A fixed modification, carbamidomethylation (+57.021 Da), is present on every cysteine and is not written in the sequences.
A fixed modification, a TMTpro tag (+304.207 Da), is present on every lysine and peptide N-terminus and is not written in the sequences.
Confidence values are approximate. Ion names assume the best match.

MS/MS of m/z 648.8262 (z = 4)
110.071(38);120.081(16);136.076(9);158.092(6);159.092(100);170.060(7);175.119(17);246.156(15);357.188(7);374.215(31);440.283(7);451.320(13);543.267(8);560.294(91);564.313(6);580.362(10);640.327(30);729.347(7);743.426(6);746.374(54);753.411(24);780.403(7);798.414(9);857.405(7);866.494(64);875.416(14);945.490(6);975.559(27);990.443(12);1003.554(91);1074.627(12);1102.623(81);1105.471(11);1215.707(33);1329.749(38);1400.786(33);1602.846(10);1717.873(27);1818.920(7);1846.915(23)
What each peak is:
y1 +R	175.119
y2 +A	246.156
y3 +Q	374.215
y4 +W	560.294
y5 +W	746.374
y6 +E	875.416
y7 +D	990.443
y8 +D	1105.471
b3 +YGD	640.327
b4 +I	753.411
b5 +L	866.494
b6 +H	1003.554
b7 +V	1102.623
b8 +I	1215.707
b9 +N	1329.749
b10 +A	1400.786
b12 +SD	1602.846
b13 +D	1717.873
b14 +E	1846.915
y1-NH3	158.092
y3-NH3	357.188
y4-NH3	543.267
y5-NH3	729.347
y6-H2O	857.405
a1	440.283
a6	975.559
a7	1074.627
a14	1818.920
immonium H	110.071
immonium Y	136.076
immonium W	159.092
ID: YGDILHVINASDDEWWQAR (confidence 99%)
Modifications: only the fixed ones
Molecular formula: C111[13C]7H171N29[15N]2O35
Calculated mass: 2591.2729 Da
Intensity explained: 92%
Stretches of unproven order: Y1-D3

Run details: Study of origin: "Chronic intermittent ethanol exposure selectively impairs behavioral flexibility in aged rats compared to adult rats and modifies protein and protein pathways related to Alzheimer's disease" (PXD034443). Species: Rattus norvegicus. Experimental condition: material: hippocampus; time: young adult (8 weeks old at start); tmt mix: ethanol gavage and water gavage rats; fraction: 3. Digestion protease: trypsin. These spectra were measured on Q Exactive HF.